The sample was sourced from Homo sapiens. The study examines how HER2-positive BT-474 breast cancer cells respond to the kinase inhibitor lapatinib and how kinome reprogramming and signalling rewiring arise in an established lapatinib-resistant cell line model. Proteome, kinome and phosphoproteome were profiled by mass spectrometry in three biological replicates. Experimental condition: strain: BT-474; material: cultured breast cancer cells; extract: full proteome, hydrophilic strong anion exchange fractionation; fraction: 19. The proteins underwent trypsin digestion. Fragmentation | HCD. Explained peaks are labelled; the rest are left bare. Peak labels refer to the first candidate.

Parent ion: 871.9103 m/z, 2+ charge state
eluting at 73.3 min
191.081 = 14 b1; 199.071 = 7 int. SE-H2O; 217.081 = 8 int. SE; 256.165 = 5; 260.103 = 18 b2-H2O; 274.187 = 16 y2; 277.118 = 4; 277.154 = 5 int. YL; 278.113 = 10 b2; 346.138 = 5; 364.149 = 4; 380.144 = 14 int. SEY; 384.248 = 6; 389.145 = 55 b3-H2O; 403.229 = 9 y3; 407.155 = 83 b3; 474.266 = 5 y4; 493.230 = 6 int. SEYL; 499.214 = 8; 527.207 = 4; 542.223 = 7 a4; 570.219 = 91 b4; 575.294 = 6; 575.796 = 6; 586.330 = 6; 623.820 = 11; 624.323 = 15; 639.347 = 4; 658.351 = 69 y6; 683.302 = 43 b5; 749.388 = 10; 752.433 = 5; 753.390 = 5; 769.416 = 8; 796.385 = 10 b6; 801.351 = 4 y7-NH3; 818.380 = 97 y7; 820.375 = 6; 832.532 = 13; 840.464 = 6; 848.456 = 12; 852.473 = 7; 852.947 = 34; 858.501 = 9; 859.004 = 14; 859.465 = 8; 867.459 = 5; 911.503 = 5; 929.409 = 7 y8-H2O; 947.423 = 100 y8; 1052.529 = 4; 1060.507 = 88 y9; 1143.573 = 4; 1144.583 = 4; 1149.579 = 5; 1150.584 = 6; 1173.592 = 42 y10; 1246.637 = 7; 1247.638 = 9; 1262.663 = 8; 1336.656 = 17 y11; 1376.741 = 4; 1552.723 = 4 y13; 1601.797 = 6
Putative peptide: [+43.0058]-FSEYLLEC[+57.0215]PSAEVR
Probability: 99%
Alternatives: n/a
Explained intensity: 74%
Measured neutral mass: 1741.806 Da
Order not shown by the fragments: P9-S10, V13-R14